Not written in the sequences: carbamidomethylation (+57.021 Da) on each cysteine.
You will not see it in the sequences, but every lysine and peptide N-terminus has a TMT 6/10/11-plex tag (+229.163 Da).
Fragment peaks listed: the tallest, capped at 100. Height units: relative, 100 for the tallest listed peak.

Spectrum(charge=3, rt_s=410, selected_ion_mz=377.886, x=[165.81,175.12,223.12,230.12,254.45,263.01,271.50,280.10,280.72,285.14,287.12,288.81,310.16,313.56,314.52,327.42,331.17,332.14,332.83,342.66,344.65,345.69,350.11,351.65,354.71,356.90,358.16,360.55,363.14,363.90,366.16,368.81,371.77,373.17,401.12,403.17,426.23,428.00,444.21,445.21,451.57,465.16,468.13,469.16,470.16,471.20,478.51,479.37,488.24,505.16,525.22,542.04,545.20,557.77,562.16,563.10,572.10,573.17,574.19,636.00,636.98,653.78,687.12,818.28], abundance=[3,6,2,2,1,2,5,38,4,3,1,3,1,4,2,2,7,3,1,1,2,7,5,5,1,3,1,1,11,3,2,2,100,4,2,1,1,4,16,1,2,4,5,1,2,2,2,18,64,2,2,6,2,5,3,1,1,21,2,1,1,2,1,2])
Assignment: TLENNRR (0.99)
PTMs: only the fixed ones
Molecular formula: C43[13C]4H83N16[15N]O15
Calculated mass: 1130.6359 Da
Taxon: Mus musculus
Measured neutral mass: 1130.636 Da
Stretches of unproven order: T1-L2, N4-R6
Marked peaks:
- 175.12: y1
- 280.10: y4++
- 444.21: b2
- 573.17: b3
- 479.37: b6++
- 371.77: precursor-H2O+++
- 574.19: b3 isotope

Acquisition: The sample material stems from Mus musculus. Digestion of the proteins employed trypsin. Note that fragmentation was by CID. Fragments were measured at unit resolution, so match them within 0.5 m/z.